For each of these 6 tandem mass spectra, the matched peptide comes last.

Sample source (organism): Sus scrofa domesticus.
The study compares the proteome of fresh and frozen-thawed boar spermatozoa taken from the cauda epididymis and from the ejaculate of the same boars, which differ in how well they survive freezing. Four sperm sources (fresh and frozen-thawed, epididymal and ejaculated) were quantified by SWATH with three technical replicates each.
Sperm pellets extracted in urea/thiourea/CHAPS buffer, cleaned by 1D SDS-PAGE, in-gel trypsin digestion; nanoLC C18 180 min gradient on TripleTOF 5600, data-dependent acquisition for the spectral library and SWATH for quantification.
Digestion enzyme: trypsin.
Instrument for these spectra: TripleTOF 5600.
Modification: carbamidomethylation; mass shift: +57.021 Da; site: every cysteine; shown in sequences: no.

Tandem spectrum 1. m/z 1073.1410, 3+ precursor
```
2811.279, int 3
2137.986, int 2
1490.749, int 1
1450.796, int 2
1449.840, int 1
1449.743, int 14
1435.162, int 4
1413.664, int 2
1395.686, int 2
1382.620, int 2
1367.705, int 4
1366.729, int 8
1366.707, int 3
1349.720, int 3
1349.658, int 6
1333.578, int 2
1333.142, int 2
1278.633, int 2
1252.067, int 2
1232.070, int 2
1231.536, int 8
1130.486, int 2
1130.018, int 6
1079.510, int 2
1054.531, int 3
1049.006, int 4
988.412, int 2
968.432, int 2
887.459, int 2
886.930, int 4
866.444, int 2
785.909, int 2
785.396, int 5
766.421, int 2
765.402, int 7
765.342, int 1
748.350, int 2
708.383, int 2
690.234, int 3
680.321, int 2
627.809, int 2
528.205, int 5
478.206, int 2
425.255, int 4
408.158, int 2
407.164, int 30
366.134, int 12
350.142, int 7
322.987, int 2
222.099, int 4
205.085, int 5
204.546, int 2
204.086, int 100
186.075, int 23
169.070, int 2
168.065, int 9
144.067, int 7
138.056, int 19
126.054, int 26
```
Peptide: VVNSTTGPGEHLR with an N-glycan of about 1851 Da, composition not settled
Probability: 0.90
Alternatives: none in contention
Fragment annotation:
```
2811.279, int 3 none
2137.986, int 2 none
1490.749, int 1 none
1450.796, int 2 none
1449.840, int 1 none
1449.743, int 14 none
1435.162, int 4 none
1413.664, int 2 none
1395.686, int 2 none
1382.620, int 2 none
1367.705, int 4 Y0 isotope
1366.729, int 8 none
1366.707, int 3 Y0
1349.720, int 3 none
1349.658, int 6 none
1333.578, int 2 none
1333.142, int 2 none
1278.633, int 2 none
1252.067, int 2 none
1232.070, int 2 none
1231.536, int 8 none
1130.486, int 2 none
1130.018, int 6 Y5^2+
1079.510, int 2 b11
1054.531, int 3 y10
1049.006, int 4 Y4^2+
988.412, int 2 none
968.432, int 2 none
887.459, int 2 none
886.930, int 4 Y2^2+
866.444, int 2 y8
785.909, int 2 none
785.396, int 5 Y1^2+
766.421, int 2 none
765.402, int 7 y7
765.342, int 1 none
748.350, int 2 none
708.383, int 2 y6
690.234, int 3 none
680.321, int 2 none
627.809, int 2 none
528.205, int 5 none
478.206, int 2 none
425.255, int 4 y3
408.158, int 2 none
407.164, int 30 none
366.134, int 12 HexHexNAc
350.142, int 7 none
322.987, int 2 none
222.099, int 4 none
205.085, int 5 none
204.546, int 2 none
204.086, int 100 HexNAc
186.075, int 23 HexNAc-H2O
169.070, int 2 HexNAc-2H2O isotope
168.065, int 9 HexNAc-2H2O
144.067, int 7 HexNAc fragment
138.056, int 19 HexNAc fragment
126.054, int 26 none
```

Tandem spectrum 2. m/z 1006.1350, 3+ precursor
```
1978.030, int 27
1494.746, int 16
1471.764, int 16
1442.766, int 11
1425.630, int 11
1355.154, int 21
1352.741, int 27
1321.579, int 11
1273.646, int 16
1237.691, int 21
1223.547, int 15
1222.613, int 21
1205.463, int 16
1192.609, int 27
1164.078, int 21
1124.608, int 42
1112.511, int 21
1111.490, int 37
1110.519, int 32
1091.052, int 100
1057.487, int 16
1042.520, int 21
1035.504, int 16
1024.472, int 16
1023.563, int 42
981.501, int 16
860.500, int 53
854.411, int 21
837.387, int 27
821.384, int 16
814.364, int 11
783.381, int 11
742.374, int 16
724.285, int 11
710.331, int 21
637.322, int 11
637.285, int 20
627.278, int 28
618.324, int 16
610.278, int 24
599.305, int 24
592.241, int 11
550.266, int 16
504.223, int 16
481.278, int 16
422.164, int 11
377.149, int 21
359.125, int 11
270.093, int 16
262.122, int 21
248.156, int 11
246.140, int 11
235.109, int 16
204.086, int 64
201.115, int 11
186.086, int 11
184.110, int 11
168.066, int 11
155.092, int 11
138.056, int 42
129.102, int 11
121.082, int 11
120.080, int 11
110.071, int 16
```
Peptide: DFNLHN[Glycan:HexNAc2Hex3Fuc1]ITYPIFSLAGR
Probability: 0.90
Alternatives: none in contention
Error: -0.9 ppm
Order not shown by the fragments: D1-N3, L4-H5, P10-R17
Fragment annotation:
```
1978.030, int 27 Y0
1494.746, int 16 none
1471.764, int 16 y13-17
1442.766, int 11 none
1425.630, int 11 none
1355.154, int 21 none
1352.741, int 27 none
1321.579, int 11 none
1273.646, int 16 none
1237.691, int 21 y11
1223.547, int 15 none
1222.613, int 21 none
1205.463, int 16 none
1192.609, int 27 Y2^2+
1164.078, int 21 Y1+Fuc^2+
1124.608, int 42 y10
1112.511, int 21 none
1111.490, int 37 none
1110.519, int 32 none
1091.052, int 100 Y1^2+
1057.487, int 16 none
1042.520, int 21 none
1035.504, int 16 none
1024.472, int 16 none
1023.563, int 42 y9
981.501, int 16 none
860.500, int 53 y8
854.411, int 21 b7
837.387, int 27 b7-17
821.384, int 16 none
814.364, int 11 none
783.381, int 11 none
742.374, int 16 none
724.285, int 11 none
710.331, int 21 none
637.322, int 11 none
637.285, int 20 none
627.278, int 28 b5
618.324, int 16 none
610.278, int 24 none
599.305, int 24 none
592.241, int 11 none
550.266, int 16 none
504.223, int 16 none
481.278, int 16 none
422.164, int 11 none
377.149, int 21 b3
359.125, int 11 none
270.093, int 16 none
262.122, int 21 none
248.156, int 11 none
246.140, int 11 none
235.109, int 16 a2
204.086, int 64 HexNAc
201.115, int 11 none
186.086, int 11 none
184.110, int 11 none
168.066, int 11 HexNAc-2H2O
155.092, int 11 none
138.056, int 42 HexNAc fragment
129.102, int 11 none
121.082, int 11 none
120.080, int 11 imm. F
110.071, int 16 imm. H
```

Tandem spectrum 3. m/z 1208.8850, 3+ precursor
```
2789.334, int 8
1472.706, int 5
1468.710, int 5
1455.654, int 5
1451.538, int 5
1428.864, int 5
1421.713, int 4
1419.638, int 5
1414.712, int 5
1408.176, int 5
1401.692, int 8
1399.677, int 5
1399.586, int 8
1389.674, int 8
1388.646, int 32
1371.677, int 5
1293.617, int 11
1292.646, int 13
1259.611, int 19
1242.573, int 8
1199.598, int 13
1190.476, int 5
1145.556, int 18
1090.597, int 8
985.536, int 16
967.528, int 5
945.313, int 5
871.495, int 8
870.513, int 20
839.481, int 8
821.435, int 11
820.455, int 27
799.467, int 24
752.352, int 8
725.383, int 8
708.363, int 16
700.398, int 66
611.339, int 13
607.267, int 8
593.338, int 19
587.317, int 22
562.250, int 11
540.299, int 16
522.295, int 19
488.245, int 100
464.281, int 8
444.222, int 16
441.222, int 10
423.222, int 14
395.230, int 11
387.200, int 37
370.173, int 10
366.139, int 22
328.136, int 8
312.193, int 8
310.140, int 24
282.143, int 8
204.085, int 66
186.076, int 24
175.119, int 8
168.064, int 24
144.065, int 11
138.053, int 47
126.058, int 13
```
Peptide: EPTLVANISCIENCDAVLVTPDR carrying about 1038 Da of N-glycan of unsettled composition
Probability: 0.90
Alternatives: none in contention
Fragment annotation:
```
2789.334, int 8 Y1
1472.706, int 5 none
1468.710, int 5 none
1455.654, int 5 none
1451.538, int 5 none
1428.864, int 5 none
1421.713, int 4 none
1419.638, int 5 none
1414.712, int 5 none
1408.176, int 5 none
1401.692, int 8 none
1399.677, int 5 none
1399.586, int 8 none
1389.674, int 8 none
1388.646, int 32 y12
1371.677, int 5 none
1293.617, int 11 Y0^2+
1292.646, int 13 none
1259.611, int 19 y11
1242.573, int 8 y11-17
1199.598, int 13 none
1190.476, int 5 none
1145.556, int 18 y10
1090.597, int 8 none
985.536, int 16 y9
967.528, int 5 y9-18
945.313, int 5 none
871.495, int 8 none
870.513, int 20 y8
839.481, int 8 none
821.435, int 11 b8-17
820.455, int 27 b8-18
799.467, int 24 y7
752.352, int 8 none
725.383, int 8 b7
708.363, int 16 b7-17
700.398, int 66 y6
611.339, int 13 b6
607.267, int 8 none
593.338, int 19 b6-18
587.317, int 22 y5
562.250, int 11 none
540.299, int 16 b5
522.295, int 19 b5-18
488.245, int 100 y4
464.281, int 8 none
444.222, int 16 none
441.222, int 10 none
423.222, int 14 b4-18
395.230, int 11 none
387.200, int 37 y3
370.173, int 10 y3-17
366.139, int 22 HexHexNAc
328.136, int 8 none
312.193, int 8 internal PTL
310.140, int 24 b3-18
282.143, int 8 none
204.085, int 66 HexNAc
186.076, int 24 HexNAc-H2O
175.119, int 8 y1
168.064, int 24 HexNAc-2H2O
144.065, int 11 HexNAc fragment
138.053, int 47 HexNAc fragment
126.058, int 13 none
```

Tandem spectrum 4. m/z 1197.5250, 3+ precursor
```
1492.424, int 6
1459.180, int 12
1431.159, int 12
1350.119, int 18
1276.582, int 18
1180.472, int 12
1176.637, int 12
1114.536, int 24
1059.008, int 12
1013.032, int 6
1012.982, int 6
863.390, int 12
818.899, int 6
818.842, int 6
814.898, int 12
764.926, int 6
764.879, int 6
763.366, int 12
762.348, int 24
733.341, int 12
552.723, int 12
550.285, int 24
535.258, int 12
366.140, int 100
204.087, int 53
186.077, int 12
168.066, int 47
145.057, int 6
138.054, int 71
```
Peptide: YLPANSSLLTPDCSKR, glycosylated (about 1769 Da of glycan, composition uncertain)
Probability: 0.90
Alternatives: none in contention
Fragment annotation:
```
1492.424, int 6 none
1459.180, int 12 none
1431.159, int 12 none
1350.119, int 18 none
1276.582, int 18 Y4^2+
1180.472, int 12 none
1176.637, int 12 none
1114.536, int 24 Y2^2+
1059.008, int 12 none
1013.032, int 6 none
1012.982, int 6 Y1^2+
863.390, int 12 y7
818.899, int 6 none
818.842, int 6 none
814.898, int 12 none
764.926, int 6 none
764.879, int 6 y14-17^2+
763.366, int 12 none
762.348, int 24 y6
733.341, int 12 b7
552.723, int 12 none
550.285, int 24 y4
535.258, int 12 none
366.140, int 100 HexHexNAc
204.087, int 53 HexNAc
186.077, int 12 HexNAc-H2O
168.066, int 47 HexNAc-2H2O
145.057, int 6 none
138.054, int 71 HexNAc fragment
```

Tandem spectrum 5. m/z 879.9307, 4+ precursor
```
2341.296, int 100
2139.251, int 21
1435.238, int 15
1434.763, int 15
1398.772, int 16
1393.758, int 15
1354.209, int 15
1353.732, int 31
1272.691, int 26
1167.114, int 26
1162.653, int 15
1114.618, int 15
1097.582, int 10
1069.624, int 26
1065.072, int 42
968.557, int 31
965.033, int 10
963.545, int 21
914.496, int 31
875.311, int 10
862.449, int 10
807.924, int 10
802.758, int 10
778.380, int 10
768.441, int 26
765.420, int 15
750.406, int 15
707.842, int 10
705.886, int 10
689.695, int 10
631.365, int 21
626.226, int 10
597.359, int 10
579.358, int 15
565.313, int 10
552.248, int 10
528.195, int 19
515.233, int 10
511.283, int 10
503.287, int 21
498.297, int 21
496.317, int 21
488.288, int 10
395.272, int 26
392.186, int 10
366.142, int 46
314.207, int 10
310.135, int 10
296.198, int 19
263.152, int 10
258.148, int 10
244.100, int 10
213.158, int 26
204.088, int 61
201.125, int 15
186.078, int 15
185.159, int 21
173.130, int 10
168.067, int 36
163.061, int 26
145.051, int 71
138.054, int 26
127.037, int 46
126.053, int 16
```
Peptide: LVTVTTLNTN[Glycan:HexNAc2Hex6]ISIHKGEIGK
Probability: 0.90
Alternatives: none in contention
Error: +2.1 ppm
Order not shown by the fragments: L1-V2, V4-L7, N8-I11, S12-I13, H14-K15, G16-K20
Fragment annotation:
```
2341.296, int 100 Y1
2139.251, int 21 none
1435.238, int 15 none
1434.763, int 15 Y4^2+
1398.772, int 16 none
1393.758, int 15 y13-17
1354.209, int 15 none
1353.732, int 31 Y3^2+
1272.691, int 26 Y2^2+
1167.114, int 26 none
1162.653, int 15 none
1114.618, int 15 none
1097.582, int 10 none
1069.624, int 26 Y0^2+
1065.072, int 42 none
968.557, int 31 y9
965.033, int 10 none
963.545, int 21 y18^2+
914.496, int 31 none
875.311, int 10 none
862.449, int 10 none
807.924, int 10 none
802.758, int 10 none
778.380, int 10 none
768.441, int 26 y7
765.420, int 15 none
750.406, int 15 none
707.842, int 10 none
705.886, int 10 y13^2+
689.695, int 10 none
631.365, int 21 none
626.226, int 10 none
597.359, int 10 b6-18
579.358, int 15 none
565.313, int 10 none
552.248, int 10 none
528.195, int 19 Hex2HexNAc
515.233, int 10 none
511.283, int 10 none
503.287, int 21 y5
498.297, int 21 none
496.317, int 21 b5-18
488.288, int 10 none
395.272, int 26 b4-18
392.186, int 10 none
366.142, int 46 HexHexNAc
314.207, int 10 b3
310.135, int 10 none
296.198, int 19 b3-18
263.152, int 10 none
258.148, int 10 none
244.100, int 10 none
213.158, int 26 b2
204.088, int 61 HexNAc
201.125, int 15 internal VT
186.078, int 15 HexNAc-H2O
185.159, int 21 none
173.130, int 10 internal VT-28
168.067, int 36 HexNAc-2H2O
163.061, int 26 none
145.051, int 71 none
138.054, int 26 HexNAc fragment
127.037, int 46 none
126.053, int 16 none
```

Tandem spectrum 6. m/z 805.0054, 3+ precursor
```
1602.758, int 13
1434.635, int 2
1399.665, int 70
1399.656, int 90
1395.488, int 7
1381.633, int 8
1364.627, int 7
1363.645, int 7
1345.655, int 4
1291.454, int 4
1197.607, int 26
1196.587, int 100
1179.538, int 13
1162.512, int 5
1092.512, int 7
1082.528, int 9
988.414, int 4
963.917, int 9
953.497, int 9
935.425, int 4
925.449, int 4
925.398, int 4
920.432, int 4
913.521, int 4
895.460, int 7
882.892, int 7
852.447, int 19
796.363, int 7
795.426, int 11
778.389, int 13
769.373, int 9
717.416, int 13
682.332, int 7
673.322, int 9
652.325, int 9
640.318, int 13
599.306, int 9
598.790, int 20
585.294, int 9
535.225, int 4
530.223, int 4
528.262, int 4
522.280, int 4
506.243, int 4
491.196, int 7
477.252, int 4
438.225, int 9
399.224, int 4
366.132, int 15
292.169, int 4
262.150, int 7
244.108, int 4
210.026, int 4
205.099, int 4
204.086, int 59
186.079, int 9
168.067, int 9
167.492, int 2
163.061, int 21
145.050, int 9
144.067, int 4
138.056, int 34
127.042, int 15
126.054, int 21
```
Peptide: N[Glycan:HexNAc2Hex5]ETGPLHWSR
Probability: 0.90
Alternatives: none in contention
Error: -0.8 ppm
Order not shown by the fragments: P5-L6, H7-W8, S9-R10
Fragment annotation:
```
1602.758, int 13 Y2
1434.635, int 2 none
1399.665, int 70 none
1399.656, int 90 Y1
1395.488, int 7 none
1381.633, int 8 none
1364.627, int 7 none
1363.645, int 7 none
1345.655, int 4 none
1291.454, int 4 none
1197.607, int 26 none
1196.587, int 100 Y0
1179.538, int 13 none
1162.512, int 5 none
1092.512, int 7 none
1082.528, int 9 y9
988.414, int 4 none
963.917, int 9 Y4^2+
953.497, int 9 y8
935.425, int 4 b8
925.449, int 4 none
925.398, int 4 none
920.432, int 4 none
913.521, int 4 none
895.460, int 7 none
882.892, int 7 Y3^2+
852.447, int 19 y7
796.363, int 7 none
795.426, int 11 y6
778.389, int 13 y6-17
769.373, int 9 none
717.416, int 13 none
682.332, int 7 none
673.322, int 9 none
652.325, int 9 none
640.318, int 13 none
599.306, int 9 none
598.790, int 20 Y0^2+
585.294, int 9 y4
535.225, int 4 none
530.223, int 4 none
528.262, int 4 none
522.280, int 4 none
506.243, int 4 none
491.196, int 7 none
477.252, int 4 y8^2+
438.225, int 9 none
399.224, int 4 none
366.132, int 15 none
292.169, int 4 none
262.150, int 7 y2
244.108, int 4 none
210.026, int 4 none
205.099, int 4 none
204.086, int 59 HexNAc
186.079, int 9 HexNAc-H2O
168.067, int 9 HexNAc-2H2O
167.492, int 2 none
163.061, int 21 none
145.050, int 9 none
144.067, int 4 HexNAc fragment
138.056, int 34 HexNAc fragment
127.042, int 15 none
126.054, int 21 none
```